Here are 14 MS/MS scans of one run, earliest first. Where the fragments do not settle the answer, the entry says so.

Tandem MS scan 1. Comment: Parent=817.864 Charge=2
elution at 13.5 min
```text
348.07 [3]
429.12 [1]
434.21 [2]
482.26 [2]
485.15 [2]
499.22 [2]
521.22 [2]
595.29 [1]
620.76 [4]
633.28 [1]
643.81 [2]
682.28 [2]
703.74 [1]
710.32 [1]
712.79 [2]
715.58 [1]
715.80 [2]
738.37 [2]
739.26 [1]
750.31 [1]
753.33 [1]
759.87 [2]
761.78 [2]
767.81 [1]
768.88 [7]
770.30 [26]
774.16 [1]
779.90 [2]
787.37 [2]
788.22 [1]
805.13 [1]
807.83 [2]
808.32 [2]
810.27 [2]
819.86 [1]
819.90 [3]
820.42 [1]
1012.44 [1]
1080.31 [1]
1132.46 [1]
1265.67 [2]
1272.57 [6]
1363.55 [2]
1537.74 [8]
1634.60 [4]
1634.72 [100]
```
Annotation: 1634.72: precursor, 768.88: precursor-H3PO4 2+, 1363.55: b11, 682.28: b11 2+, 595.29: y5, 633.28: b11-H3PO4 2+, 710.32: y6
Proposed sequence: SRS(ph)PNRFDAHDPR
Estimated probability: 55%
Other candidates: S(ph)RSPNRFDAHDPR (35%)
Precursor neutral mass: 1633.713 Da

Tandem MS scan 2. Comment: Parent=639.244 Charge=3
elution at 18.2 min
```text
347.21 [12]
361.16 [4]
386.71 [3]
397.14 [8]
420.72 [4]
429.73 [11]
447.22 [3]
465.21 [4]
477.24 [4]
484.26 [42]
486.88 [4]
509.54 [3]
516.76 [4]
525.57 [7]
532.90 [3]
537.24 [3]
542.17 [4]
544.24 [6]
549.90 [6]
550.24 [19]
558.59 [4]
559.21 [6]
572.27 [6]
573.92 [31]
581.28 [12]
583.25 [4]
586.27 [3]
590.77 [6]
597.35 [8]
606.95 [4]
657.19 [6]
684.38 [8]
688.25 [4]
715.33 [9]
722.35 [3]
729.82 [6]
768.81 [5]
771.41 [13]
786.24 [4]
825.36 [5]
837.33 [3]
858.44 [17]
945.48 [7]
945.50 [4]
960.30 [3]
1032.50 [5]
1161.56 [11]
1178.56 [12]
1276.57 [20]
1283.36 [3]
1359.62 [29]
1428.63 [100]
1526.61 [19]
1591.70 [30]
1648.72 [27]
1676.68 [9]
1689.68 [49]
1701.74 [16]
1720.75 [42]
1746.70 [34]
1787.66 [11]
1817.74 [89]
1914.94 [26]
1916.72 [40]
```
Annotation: 1689.68: y15-H3PO4, 484.26: y4, 1746.70: y16-H3PO4, 1359.62: y13-H3PO4, 1276.57: y12, 1526.61: y14-H3PO4, 858.44: y8, 771.41: y7, 581.28: y11 2+, 347.21: y3, 1787.66: y15, 1161.56: y11, 429.73: y8 2+, 684.38: y6, 597.35: y5, 945.48: y9, 572.27: y11-H2O 2+, 657.19: b6-H3PO4, 1032.50: y10, 542.17: b5-H3PO4, 516.76: y10 2+, 420.72: y8-H2O 2+, 786.24: b7-H3PO4, 960.30: b9-H3PO4
Proposed sequence: AGYS(ph)T(ph)DESSSSSLHATR
Estimated probability: 50%
Other candidates: AGY(ph)S(ph)TDESSSSSLHATR (40%); AGY(ph)ST(ph)DESSSSSLHATR (10%)
Precursor neutral mass: 1914.710 Da

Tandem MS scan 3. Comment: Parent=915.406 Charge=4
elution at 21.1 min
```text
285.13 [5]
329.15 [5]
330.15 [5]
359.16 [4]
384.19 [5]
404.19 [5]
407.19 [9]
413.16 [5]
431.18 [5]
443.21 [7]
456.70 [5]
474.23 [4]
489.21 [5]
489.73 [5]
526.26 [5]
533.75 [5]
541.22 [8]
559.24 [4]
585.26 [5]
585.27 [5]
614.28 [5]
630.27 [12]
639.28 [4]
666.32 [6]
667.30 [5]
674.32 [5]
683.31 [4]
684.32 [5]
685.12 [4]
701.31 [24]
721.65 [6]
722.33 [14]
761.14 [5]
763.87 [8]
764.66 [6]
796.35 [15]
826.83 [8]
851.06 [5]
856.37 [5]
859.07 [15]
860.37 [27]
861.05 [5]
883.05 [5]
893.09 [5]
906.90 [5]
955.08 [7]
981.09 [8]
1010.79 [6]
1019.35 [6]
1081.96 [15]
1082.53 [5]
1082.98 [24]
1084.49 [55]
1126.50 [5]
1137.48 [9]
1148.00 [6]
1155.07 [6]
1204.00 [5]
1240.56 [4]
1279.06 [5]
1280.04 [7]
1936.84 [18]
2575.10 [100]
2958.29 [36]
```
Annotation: 2575.10: y23, 1084.49: b11, 2958.29: y27, 701.31: b7, 1936.84: y17, 1081.96: y19 2+, 630.27: b6, 1137.48: y20-H2O 2+, 541.22: b5-H2O, 764.66: y20 3+, 721.65: y19 3+, 1279.06: y23-H2O 2+, 413.16: b4-NH3, 1204.00: y21 2+, 431.18: internal-ETEA, 559.24: b5, 683.31: b7-H2O, 359.16: internal-QET
Proposed sequence: AQETEAAPSQAPADEPEPESAAAQSQENQDT(ph)RPK
Estimated probability: 45%
Other candidates: AQETEAAPSQAPADEPEPESAAAQS(ph)QENQDTRPK (10%); none of these (45%)
Precursor neutral mass: 3657.595 Da

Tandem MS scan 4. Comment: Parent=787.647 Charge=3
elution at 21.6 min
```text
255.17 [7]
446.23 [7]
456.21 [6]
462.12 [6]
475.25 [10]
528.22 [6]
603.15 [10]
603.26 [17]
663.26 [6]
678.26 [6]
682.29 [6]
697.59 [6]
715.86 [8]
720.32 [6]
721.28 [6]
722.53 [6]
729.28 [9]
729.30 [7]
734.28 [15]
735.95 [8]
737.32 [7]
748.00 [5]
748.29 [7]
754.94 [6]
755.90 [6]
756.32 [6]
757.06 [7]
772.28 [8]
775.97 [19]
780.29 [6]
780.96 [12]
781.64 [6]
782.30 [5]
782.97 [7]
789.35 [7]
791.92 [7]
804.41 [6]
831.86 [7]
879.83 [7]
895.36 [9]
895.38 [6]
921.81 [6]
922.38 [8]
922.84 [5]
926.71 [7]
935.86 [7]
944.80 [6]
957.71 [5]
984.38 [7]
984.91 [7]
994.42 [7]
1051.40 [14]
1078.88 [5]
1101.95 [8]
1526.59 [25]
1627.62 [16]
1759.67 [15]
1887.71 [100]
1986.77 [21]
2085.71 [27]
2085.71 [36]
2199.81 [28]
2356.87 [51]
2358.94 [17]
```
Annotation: 1887.71: y16, 1526.59: y13, 1986.77: y17, 603.26: b6, 1627.62: y14, 1051.40: y18 2+, 895.36: y16-H3PO4 2+, 922.38: b9, 879.83: y15 2+, 984.38: b18-NH3 2+, 781.64: precursor-H2O 3+, 456.21: b5-H2O
Proposed sequence: ASTDVEMTSSAYRDTS(ph)DSDSR
Estimated probability: 25%
Other candidates: ASTDVEMTSSAY(ph)RDTSDSDSR (20%); ASTDVEMTSSAYRDTSDS(ph)DSR (20%); ASTDVEMTSSAYRDT(ph)SDSDSR (10%); none of these (25%)
Precursor neutral mass: 2359.919 Da

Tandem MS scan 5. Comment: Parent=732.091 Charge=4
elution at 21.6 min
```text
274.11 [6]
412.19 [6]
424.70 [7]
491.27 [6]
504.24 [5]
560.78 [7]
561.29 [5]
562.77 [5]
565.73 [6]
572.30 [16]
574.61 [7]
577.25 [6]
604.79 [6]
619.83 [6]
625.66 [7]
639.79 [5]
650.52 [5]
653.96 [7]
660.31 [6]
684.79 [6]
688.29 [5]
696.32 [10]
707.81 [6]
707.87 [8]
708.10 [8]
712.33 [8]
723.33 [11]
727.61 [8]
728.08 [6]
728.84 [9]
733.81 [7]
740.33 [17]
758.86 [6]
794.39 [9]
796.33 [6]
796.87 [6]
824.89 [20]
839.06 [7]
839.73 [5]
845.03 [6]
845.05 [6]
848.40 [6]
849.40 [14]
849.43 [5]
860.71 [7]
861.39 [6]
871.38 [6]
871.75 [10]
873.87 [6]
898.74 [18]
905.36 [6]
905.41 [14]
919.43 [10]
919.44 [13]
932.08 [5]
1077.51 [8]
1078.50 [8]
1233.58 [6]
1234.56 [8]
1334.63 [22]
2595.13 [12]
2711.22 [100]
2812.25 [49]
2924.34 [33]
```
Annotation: 2711.22: y25, 2812.25: y26, 824.89: y16 2+, 2595.13: y24-NH3, 696.32: y13 2+, 919.43: y8, 1077.51: b9, 424.70: y7 2+, 848.40: y7, 871.38: y24 3+, 758.86: b14-H2O 2+
Proposed sequence: LTVENS(ph)PKQEAGISEGQGTAGEEEEKK
Estimated probability: 75%
Other candidates: LT(ph)VENSPKQEAGISEGQGTAGEEEEKK (10%)
Precursor neutral mass: 2924.335 Da

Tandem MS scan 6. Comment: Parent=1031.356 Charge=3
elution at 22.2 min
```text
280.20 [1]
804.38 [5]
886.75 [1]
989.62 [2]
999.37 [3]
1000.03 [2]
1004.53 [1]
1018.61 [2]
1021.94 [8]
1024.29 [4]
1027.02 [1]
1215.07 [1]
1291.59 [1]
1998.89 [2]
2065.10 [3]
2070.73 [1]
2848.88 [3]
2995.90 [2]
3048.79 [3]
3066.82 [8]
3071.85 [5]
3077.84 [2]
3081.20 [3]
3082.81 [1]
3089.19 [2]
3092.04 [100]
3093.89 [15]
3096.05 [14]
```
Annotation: 3092.04: precursor, 2848.88: b24
Proposed sequence: HNQGDS(ph)DDDVEETHPMDGNDS(ph)DYDPK
Estimated probability: 25%
Other candidates: HNQGDSDDDVEET(ph)HPMDGNDS(ph)DYDPK (15%); HNQGDSDDDVEETHPMDGNDS(ph)DY(ph)DPK (10%); HNQGDS(ph)DDDVEET(ph)HPMDGNDSDYDPK (5%); none of these (45%)
Precursor neutral mass: 3091.046 Da

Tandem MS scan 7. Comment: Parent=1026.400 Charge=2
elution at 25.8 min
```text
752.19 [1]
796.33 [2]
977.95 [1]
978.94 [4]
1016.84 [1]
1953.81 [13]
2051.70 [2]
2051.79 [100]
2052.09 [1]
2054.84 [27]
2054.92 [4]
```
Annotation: 2051.79: precursor
Proposed sequence: VASETHS(ph)EGS(ph)EYEELPK
Estimated probability: 10%
Other candidates: VAS(ph)ETHSEGS(ph)EYEELPK (10%); VAS(ph)ETHS(ph)EGSEYEELPK (10%); VASET(ph)HSEGS(ph)EYEELPK (5%); none of these (65%)
Precursor neutral mass: 2050.785 Da

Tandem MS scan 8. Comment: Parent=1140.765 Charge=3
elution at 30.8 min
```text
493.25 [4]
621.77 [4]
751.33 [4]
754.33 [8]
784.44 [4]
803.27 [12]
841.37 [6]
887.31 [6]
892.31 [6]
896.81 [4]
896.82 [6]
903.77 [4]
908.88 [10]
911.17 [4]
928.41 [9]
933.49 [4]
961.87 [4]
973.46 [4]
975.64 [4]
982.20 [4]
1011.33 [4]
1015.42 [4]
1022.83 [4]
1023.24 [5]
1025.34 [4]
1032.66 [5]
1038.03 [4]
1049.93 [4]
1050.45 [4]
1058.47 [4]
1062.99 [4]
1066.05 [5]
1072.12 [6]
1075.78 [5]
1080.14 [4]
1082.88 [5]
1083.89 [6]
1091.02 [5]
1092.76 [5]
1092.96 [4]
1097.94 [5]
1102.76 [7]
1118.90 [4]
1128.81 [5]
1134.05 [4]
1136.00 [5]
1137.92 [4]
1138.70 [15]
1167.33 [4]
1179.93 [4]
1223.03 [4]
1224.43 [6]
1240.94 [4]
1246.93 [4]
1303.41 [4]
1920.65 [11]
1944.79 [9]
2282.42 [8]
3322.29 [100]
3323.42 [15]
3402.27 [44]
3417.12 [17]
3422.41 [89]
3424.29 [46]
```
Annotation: 928.41: y8, 754.33: y6, 1224.43: y10, 841.37: y7, 1092.96: y19-H3PO4 2+
Proposed sequence: S(ph)PDLSNQNSDQANEEWETAS(ph)ESSDFTSER
Estimated probability: 35%
Other candidates: SPDLSNQNSDQANEEWET(ph)AS(ph)ESSDFTSER (10%); SPDLS(ph)NQNSDQANEEWETAS(ph)ESSDFTSER (5%); none of these (50%)
Precursor neutral mass: 3419.273 Da

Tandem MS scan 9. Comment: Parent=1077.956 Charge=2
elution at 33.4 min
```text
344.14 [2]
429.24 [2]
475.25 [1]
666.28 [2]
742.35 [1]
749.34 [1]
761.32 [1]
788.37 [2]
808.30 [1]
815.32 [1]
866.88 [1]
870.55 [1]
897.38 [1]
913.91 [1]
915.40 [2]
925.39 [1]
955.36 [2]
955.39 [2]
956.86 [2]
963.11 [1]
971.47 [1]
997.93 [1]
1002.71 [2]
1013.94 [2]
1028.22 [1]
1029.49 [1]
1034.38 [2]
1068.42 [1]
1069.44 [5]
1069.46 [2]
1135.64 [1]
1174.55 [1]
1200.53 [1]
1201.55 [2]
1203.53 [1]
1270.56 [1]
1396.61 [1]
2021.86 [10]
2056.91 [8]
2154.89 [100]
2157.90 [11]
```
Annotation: 2154.89: precursor, 2021.86: b17, 1069.44: precursor-NH3 2+, 788.37: y7, 1201.55: b10 isotope, 955.39: y16-NH3 2+, 955.36: y8, 1200.53: b10, 897.38: b15 2+, 475.25: y4
Proposed sequence: MPNEC(cam)KPITES(ph)PESIEVD
Estimated probability: 90%
Calculated monoisotopic mass: 2153.8898 Da; Matched intensity: 68%; Precursor neutral mass: 2153.897 Da; Residues the ladder does not order: M1-E10, P12-S14, E16-V17

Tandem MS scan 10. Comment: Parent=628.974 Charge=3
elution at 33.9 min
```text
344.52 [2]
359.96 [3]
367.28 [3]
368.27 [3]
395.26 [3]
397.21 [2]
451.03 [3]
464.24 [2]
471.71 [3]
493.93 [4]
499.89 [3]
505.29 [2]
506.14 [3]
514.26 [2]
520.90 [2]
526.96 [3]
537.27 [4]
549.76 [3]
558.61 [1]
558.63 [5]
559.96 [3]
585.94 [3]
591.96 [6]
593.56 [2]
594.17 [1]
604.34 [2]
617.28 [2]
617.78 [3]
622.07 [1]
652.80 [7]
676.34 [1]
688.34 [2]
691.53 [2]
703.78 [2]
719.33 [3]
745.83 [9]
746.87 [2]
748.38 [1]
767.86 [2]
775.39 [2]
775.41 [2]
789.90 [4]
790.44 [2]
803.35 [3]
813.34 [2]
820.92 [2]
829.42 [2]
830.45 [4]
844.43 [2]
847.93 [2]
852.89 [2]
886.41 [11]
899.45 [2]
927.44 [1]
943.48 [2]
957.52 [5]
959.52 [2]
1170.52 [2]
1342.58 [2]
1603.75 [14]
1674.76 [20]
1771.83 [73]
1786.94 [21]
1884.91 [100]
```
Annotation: 1884.91: precursor, 1771.83: y17, 1674.76: y16, 1603.75: y15, 886.41: y17 2+, 745.83: y14 2+, 652.80: y12 2+, 957.52: b10-H3PO4, 395.26: b4, 767.86: b15-H2O 2+, 820.92: b17-H3PO4 2+, 899.45: y9-H3PO4, 617.28: y11 2+, 604.34: y6
Proposed sequence: LPALGEAHVS(ph)PEVATADK
Estimated probability: 85%
Other candidates: LPALGEAHVSPEVAT(ph)ADK (15%)
Calculated monoisotopic mass: 1883.9030 Da; Matched intensity: 64%; Precursor neutral mass: 1883.900 Da; Residues the ladder does not order: G5-E6, H8-E12, V13-K18

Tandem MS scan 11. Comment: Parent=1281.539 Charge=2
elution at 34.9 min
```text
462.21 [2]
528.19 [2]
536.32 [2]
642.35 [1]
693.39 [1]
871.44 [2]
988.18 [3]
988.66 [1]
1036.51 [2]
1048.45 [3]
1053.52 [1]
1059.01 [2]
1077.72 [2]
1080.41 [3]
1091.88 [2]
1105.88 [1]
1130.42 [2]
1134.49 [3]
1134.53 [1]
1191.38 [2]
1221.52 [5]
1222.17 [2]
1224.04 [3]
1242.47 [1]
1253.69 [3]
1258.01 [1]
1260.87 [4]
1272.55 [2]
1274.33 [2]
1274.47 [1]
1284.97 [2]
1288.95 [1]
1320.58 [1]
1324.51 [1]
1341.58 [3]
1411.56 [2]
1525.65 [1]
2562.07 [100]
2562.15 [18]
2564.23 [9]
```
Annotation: 2562.07: precursor, 1221.52: y11, 1134.49: y10, 1224.04: y22 2+, 1341.58: b12, 1036.51: y10-H3PO4, 1411.56: b13-NH3, 1272.55: precursor-H2O 2+, 1242.47: b11, 1324.51: b12-NH3, 1525.65: b14, 1320.58: y12
Proposed sequence: DASAQQDSYEFVSPS(ph)PPADVSER
Estimated probability: 40%
Other candidates: DASAQQDSYEFVSPSPPADVS(ph)ER (20%); none of these (40%)
Precursor neutral mass: 2561.063 Da

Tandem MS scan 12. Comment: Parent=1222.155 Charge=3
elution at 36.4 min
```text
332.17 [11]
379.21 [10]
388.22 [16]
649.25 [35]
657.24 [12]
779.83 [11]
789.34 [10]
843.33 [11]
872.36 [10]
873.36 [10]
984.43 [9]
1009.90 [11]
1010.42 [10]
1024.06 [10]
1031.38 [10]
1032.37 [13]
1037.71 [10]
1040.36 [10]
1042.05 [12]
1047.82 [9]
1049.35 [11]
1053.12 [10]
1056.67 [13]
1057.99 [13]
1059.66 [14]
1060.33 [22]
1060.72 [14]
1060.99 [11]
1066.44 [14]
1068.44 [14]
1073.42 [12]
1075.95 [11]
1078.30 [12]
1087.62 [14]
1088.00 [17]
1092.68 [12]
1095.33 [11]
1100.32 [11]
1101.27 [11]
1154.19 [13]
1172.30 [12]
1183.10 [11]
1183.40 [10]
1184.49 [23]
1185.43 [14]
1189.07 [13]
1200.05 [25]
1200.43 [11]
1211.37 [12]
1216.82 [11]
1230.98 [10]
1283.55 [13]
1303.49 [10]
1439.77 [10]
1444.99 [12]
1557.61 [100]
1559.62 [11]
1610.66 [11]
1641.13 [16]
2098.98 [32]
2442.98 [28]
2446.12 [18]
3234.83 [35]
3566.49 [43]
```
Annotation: 1557.61: y14, 649.25: y12 2+, 388.22: y4, 1073.42: y20 2+, 843.33: y15 2+, 1200.43: y11, 1183.40: y11-NH3, 1230.98: y23 2+
Proposed sequence: SMLDAGPDSWGSDAEQSTSGQPYPTS(ph)DQEGDPGSK
Estimated probability: 45%
Other candidates: SMLDAGPDSWGSDAEQSTSGQPYPT(ph)SDQEGDPGSK (15%); none of these (40%)
Precursor neutral mass: 3663.443 Da

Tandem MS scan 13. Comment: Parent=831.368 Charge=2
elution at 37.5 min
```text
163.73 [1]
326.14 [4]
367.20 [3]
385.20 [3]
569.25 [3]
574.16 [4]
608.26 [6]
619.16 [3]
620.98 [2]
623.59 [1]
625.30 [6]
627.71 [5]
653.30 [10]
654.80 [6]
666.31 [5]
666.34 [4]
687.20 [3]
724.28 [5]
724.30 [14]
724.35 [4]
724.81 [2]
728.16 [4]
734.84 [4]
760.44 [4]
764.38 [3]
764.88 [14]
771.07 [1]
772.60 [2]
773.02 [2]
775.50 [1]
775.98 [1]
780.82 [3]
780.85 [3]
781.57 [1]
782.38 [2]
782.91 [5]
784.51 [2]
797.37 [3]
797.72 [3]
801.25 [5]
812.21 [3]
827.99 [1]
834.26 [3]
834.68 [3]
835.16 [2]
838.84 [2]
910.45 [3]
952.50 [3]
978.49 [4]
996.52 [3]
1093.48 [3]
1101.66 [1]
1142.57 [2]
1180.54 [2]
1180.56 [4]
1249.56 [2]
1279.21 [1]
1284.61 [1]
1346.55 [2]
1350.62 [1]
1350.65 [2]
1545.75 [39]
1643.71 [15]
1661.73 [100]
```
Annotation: 1661.73: precursor, 724.30: y13 2+, 569.25: y5, 797.37: y7, 910.45: y8, 1093.48: b10, 780.85: y14 2+, 782.38: precursor-H3PO4 2+, 1346.55: y12
Proposed sequence: TLTS(ph)PGDLDIYSGDK
Estimated probability: 90%
Calculated monoisotopic mass: 1660.7233 Da; Matched intensity: 37%; Precursor neutral mass: 1660.721 Da; Residues the ladder does not order: S4-D7, D9-I10, Y11-K15

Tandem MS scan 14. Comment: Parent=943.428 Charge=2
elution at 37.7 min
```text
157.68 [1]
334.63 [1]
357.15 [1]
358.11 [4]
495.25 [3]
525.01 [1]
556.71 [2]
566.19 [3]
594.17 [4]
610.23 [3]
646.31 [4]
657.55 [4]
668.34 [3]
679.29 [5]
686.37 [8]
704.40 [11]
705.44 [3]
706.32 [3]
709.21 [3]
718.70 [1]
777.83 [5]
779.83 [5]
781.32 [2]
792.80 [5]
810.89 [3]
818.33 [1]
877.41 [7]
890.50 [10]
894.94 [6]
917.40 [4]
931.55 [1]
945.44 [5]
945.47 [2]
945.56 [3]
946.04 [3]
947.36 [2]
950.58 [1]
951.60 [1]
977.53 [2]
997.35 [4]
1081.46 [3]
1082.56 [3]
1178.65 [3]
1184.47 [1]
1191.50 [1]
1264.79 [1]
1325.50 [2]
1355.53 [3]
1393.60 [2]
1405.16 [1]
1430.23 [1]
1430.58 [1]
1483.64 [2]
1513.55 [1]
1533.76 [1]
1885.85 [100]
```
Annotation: 1885.85: precursor, 704.40: y6, 890.50: y8, 686.37: y6-H2O, 594.17: b5, 709.21: b6, 977.53: y9, 1533.76: y14-NH3
Proposed sequence: APS(ph)EEDSLSSVPISPYK
Estimated probability: 70%
Other candidates: APSEEDS(ph)LSSVPISPYK (20%)
Precursor neutral mass: 1884.841 Da

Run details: The sample analysed here came from Homo sapiens. Recorded for this sample: strain: HEK293T; material: cell lysate; extract: TiO2 phosphopeptide enrichment; genotype: GFP only (control). Proteolytic enzyme: trypsin.